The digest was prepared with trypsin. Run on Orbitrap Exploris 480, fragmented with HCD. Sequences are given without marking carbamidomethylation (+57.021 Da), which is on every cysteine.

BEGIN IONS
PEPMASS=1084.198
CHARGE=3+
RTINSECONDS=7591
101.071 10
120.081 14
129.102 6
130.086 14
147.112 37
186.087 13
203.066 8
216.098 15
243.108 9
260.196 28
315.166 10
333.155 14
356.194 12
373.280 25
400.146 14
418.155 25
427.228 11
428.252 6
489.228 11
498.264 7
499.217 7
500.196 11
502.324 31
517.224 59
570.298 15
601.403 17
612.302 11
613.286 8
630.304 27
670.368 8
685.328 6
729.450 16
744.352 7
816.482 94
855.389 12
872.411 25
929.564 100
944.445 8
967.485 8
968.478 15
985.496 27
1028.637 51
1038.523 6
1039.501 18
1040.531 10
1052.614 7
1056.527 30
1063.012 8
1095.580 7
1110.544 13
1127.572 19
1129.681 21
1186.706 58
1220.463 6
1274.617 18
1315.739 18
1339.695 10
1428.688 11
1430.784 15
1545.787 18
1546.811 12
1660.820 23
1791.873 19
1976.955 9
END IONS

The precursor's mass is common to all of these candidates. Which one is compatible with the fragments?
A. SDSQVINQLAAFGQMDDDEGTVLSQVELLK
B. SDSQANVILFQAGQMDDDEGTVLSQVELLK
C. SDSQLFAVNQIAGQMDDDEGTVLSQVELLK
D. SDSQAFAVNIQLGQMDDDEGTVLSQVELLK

SDSQVINQLAAFGQMDDDEGTVLSQVELLK, choice A. The matched b and y ions number 26 for A, 20 for B, 20 for C and 20 for D.

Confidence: firm
Ions assigned:
101.071 immonium Q
120.081 immonium F
129.102 y1-18
130.086 y1-17
147.112 y1
186.087 internal-GQ
203.066 b2
216.098 internal-SQ
243.108 internal-NQ
260.196 y2
315.166 internal-SQV
333.155 internal-FGQ
356.194 internal-INQ
373.280 y3
400.146 b4-18
418.155 b4
427.228 internal-NQLA
428.252 internal-SQVI
489.228 a5
499.217 b5-18
500.196 b5-17
502.324 y4
517.224 b5
612.302 b6-18
613.286 b6-17
630.304 b6
729.450 y6
744.352 b7
816.482 y7
855.389 b8-17
872.411 b8
929.564 y8
967.485 b9-18
968.478 b9-17
985.496 b9
1028.637 y9
1038.523 b10-18
1039.501 b10-17
1056.527 b10
1110.544 b11-17
1127.572 b11
1129.681 y10
1186.706 y11
1274.617 b12
1315.739 y12
1430.784 y13
1545.787 y14
1660.820 y15
1791.873 y16
1976.955 y18